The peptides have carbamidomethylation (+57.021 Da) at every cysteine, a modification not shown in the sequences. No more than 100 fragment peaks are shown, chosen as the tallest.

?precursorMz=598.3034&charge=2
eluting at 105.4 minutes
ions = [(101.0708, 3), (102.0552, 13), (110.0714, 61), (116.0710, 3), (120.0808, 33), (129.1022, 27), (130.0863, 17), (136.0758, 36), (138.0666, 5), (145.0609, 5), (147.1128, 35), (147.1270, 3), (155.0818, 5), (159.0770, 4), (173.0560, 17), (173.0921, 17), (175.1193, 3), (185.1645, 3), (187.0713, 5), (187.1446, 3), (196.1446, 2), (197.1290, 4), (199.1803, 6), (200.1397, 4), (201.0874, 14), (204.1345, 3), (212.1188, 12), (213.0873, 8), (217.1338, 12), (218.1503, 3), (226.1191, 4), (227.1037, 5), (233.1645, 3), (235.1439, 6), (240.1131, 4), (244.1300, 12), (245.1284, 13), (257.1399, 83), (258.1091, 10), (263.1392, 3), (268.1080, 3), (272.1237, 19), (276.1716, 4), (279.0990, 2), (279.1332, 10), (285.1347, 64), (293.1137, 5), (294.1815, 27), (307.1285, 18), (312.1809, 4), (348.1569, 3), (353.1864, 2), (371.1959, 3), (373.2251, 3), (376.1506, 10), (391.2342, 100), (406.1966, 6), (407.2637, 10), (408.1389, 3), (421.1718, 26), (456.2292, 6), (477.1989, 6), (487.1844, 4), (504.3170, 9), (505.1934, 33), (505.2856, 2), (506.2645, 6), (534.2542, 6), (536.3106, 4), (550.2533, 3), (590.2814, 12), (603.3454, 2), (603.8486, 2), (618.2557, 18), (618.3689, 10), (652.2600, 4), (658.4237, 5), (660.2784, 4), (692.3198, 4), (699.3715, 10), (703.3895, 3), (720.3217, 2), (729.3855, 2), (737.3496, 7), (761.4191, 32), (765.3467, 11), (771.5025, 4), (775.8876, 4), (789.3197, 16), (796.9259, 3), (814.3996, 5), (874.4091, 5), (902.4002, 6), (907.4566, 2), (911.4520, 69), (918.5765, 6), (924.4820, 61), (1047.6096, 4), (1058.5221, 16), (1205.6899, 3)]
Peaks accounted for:
m/z 120.0808: F immonium
m/z 129.1022: y1-H2O
m/z 130.0863: y1-NH3
m/z 136.0758: Y immonium
m/z 145.0609: a2
m/z 147.1128: y1
m/z 173.0560: b2
m/z 244.1300: a3
m/z 272.1237: b3
m/z 276.1716: y2-H2O
m/z 294.1815: y2
m/z 373.2251: y3-H2O
m/z 391.2342: y3
m/z 406.1966: internal VYE(me)
m/z 421.1718: internal YE(me)N
m/z 504.3170: y4
m/z 534.2542: internal YE(me)NI
m/z 761.4191: y6
m/z 907.4566: y7-NH3
m/z 924.4820: y7
Proposed sequence: DGVYE(me)NIPFK
Est. probability: 0.90
Alternative assignments: -
Mass error: +0.1 ppm | Share of listed intensity explained: 38% | From protein: Cytochrome c oxidase subunit 8, mitochondrial (COX8, P04039) | Location: 32-41 | Order not fixed by the main ion series: D1-G2, E5-N6

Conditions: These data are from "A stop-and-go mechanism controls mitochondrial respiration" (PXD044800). The sample derives from Saccharomyces cerevisiae. Experimental condition: material: mitochondria. Digested with trypsin. Data acquired on Orbitrap Exploris 480.